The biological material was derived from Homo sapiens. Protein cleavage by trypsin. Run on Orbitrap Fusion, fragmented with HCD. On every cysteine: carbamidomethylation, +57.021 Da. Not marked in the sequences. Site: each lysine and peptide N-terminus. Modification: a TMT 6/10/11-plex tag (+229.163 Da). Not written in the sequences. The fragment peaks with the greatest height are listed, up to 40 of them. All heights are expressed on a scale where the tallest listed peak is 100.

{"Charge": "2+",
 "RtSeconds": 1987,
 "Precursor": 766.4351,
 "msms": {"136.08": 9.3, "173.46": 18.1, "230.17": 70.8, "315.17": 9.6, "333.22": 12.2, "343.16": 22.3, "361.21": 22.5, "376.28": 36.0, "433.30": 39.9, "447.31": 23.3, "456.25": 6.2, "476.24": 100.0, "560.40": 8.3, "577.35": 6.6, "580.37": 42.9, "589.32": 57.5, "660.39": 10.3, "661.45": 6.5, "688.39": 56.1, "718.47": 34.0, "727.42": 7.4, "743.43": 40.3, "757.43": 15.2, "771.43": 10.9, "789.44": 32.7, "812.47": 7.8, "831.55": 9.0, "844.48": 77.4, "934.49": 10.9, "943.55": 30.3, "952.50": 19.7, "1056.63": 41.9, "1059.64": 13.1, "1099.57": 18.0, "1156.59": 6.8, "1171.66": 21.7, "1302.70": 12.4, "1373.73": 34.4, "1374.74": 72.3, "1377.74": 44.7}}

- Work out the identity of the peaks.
  - 376.28: y1 +K
- 433.30: y2 +G
- 580.37: y3 +F
- 743.43: y4 +Y
- 844.48: y5 +T
- 943.55: y6 +V
- 1056.63: y7 +L
- 1171.66: y8 +D
- 361.21: b1 +M
- 476.24: b2 +D
- 589.32: b3 +L
- 688.39: b4 +V
- 789.44: b5 +T
- 952.50: b6 +Y
- 1099.57: b7 +F
- 1156.59: b8 +G
- 771.43: b5-H2O
- 934.49: b6-H2O
- 333.22: a1
- 660.39: a4
- 757.43: p-H2O^2
- 136.08: imm Y
- 230.17: cleaved tag

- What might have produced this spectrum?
  - MDLVTYFGK | 0.99

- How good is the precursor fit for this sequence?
  The expected m/z is 766.4334, making the error +2.3 ppm.

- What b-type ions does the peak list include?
  b1, b2, b3, b4, b5, b6, b7 and b8.